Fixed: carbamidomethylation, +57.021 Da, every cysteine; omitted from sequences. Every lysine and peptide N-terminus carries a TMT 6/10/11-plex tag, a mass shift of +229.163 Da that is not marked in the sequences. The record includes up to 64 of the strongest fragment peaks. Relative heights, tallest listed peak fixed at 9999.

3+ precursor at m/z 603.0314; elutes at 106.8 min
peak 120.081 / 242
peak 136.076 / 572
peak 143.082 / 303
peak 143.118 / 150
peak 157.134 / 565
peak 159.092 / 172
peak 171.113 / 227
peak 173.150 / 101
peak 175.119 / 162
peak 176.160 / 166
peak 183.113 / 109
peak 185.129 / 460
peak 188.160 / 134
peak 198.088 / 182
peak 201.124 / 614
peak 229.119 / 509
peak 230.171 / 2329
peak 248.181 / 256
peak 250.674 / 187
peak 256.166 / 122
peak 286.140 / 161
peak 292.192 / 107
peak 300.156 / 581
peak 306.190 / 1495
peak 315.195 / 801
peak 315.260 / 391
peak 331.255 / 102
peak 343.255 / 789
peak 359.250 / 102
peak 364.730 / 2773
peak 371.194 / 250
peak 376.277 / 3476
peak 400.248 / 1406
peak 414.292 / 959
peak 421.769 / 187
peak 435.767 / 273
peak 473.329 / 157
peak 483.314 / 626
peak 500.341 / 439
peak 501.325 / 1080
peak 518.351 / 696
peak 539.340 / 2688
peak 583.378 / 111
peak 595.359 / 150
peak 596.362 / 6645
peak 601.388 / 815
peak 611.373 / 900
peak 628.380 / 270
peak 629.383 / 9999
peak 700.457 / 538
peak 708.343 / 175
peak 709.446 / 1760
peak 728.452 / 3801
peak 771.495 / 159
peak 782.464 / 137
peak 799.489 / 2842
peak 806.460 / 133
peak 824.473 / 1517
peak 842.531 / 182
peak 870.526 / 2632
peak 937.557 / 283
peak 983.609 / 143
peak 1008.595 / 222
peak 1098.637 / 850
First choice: IASQVAALDLGYK
Posterior probability: 99%
Other contenders: n/a
Elemental formula: C77[13C]8H141N17[15N]2O23 | Monoisotopic mass: 1806.0657 Da | Source protein: NADH-ubiquinone oxidoreductase 75 kDa subunit, mitochondrial (Ndufs1, Q91VD9) | Position in protein: 519-531 | Precursor neutral mass: 1806.072 Da | Stretches of unproven order: none
Fragment assignments: {"629.383": "b4", "596.362": "y3", "728.452": "b5", "376.277": "y1", "799.489": "b6", "539.340": "y2", "870.526": "b7", "230.171": "cleaved tag", "709.446": "y4", "824.473": "y5", "501.325": "b3", "414.292": "b2", "611.373": "b4-H2O", "1098.637": "b9", "601.388": "a4", "343.255": "b1", "483.314": "b3-H2O", "201.124": "int(LD-CO)", "300.156": "int(ALD)", "136.076": "Y immonium", "157.134": "int(AL-CO)", "700.457": "a5", "229.119": "int(LD)", "185.129": "int(AL)", "315.260": "a1", "143.082": "int(AA)", "937.557": "y6", "371.194": "int(AALD)", "171.113": "int(VA)", "1008.595": "y7", "842.531": "a7", "286.140": "int(DLG)", "771.495": "a6", "473.329": "a3", "143.118": "int(VA-CO)", "983.609": "b8", "782.464": "b6-NH3", "806.460": "y5-H2O", "256.166": "int(AAL)", "359.250": "y1-NH3"}

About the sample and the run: In terms of species, the sample is from Mus musculus. Digestion protease: trypsin. The measurements were made on Orbitrap Fusion Lumos.